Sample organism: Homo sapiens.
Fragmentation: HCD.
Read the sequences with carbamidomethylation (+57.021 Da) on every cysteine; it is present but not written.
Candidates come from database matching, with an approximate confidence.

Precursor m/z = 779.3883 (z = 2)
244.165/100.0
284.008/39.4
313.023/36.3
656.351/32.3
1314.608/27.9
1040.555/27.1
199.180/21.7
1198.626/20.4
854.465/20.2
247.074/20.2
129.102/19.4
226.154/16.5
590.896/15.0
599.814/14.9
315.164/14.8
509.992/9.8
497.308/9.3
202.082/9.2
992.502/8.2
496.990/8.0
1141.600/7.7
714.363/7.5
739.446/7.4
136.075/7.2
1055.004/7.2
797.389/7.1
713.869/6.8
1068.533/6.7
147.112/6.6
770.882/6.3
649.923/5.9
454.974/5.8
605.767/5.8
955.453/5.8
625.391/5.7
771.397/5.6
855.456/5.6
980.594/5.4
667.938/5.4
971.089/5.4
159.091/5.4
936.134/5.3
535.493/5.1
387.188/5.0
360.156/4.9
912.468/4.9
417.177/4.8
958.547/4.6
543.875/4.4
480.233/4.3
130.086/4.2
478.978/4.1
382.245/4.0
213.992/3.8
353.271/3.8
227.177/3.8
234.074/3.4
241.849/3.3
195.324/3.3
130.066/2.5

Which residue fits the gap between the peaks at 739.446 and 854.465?
Taking the difference yields 115.019, in agreement with aspartate (D), residue mass 115.027.

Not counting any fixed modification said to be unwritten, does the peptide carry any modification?
The answer is no.

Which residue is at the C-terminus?
K, that is, lysine.

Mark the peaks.
y1-H2O	129.102
y1-NH3	130.086
y1	147.112
W immonium	159.091
y2-H2O	226.154
y2	244.165
b2	247.074
b3	360.156
internal KGPV	382.245
internal DIGT	387.188
b4	417.177
y5	497.308
y11++	599.814
y12++	656.351
y13++	713.869
y7	739.446
precursor-NH3++	770.882
y8	854.465
y9	1040.555
y10	1141.600
y11	1198.626
b12	1314.608

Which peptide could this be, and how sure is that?
MDIGTWDNKGPVPK
Confidence: secure, 99%

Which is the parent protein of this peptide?
YTH domain-containing family protein 1 (YTHDF1, Q9BYJ9), residues 269 to 282.

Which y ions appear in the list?
y1, y2, y5, y7, y8, y9, y10, y11, y12 and y13.

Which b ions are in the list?
b2, b3, b4 and b12.

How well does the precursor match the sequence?
The theoretical m/z is 779.3901, which gives an error of -2.4 ppm.